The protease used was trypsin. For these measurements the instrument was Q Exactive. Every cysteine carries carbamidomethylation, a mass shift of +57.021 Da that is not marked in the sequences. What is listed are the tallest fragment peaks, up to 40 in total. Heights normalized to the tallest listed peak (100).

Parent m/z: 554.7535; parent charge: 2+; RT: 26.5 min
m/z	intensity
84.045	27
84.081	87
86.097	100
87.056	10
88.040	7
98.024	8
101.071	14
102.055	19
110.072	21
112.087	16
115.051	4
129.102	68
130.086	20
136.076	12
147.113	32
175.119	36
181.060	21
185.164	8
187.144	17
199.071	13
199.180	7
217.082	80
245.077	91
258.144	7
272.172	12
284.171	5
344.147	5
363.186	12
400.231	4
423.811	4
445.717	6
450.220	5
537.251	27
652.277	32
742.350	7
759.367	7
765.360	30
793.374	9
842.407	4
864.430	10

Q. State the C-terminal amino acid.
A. It is lysine (K).

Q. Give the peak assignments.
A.
m/z 84.045: E-H2O immonium
m/z 84.081: K-NH3 immonium
m/z 86.097: L/I immonium
m/z 88.040: a1
m/z 102.055: E immonium
m/z 129.102: y1-H2O
m/z 130.086: y1-NH3
m/z 147.113: y1
m/z 217.082: a2
m/z 245.077: b2
m/z 258.144: y2-H2O
m/z 344.147: b3
m/z 363.186: y3
m/z 450.220: y4
m/z 537.251: y5
m/z 652.277: y6
m/z 765.360: y7
m/z 864.430: y8

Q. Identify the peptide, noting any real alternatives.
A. DEVLDSSSEK [99%]